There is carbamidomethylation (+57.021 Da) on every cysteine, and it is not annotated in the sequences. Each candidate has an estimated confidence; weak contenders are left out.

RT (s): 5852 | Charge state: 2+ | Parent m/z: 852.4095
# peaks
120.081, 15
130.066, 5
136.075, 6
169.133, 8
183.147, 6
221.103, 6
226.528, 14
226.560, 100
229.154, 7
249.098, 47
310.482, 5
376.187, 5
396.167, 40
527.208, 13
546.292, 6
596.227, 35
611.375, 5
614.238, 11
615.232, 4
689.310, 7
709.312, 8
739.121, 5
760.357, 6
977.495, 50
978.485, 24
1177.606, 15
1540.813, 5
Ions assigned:
977.495 y9
249.098 b2
396.167 b3
596.227 b5-H2O
1177.606 y11
120.081 imm. F
527.208 b4
614.238 b5
709.312 b6-H2O
689.310 internal PSELFD
221.103 a2
376.187 internal LFD
Putative IDs:
#1 (pyro)-QHFMSIPSELFDAAK	90%
Mods: cyclisation to pyroglutamate on the N-terminus | Chemical formula: C78H114N18O23S | Share of listed intensity explained: 55% | Backbone bonds with an ion: 5 of 14 | Species: Fervidobacterium changbaicum

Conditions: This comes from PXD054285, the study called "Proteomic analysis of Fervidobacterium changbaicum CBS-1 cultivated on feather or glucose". The material is from Fervidobacterium changbaicum. Sample conditions: strain: CBS-1; genome: CP026721. Proteins were subjected to digestion with trypsin. Instrument = Orbitrap Exploris 480.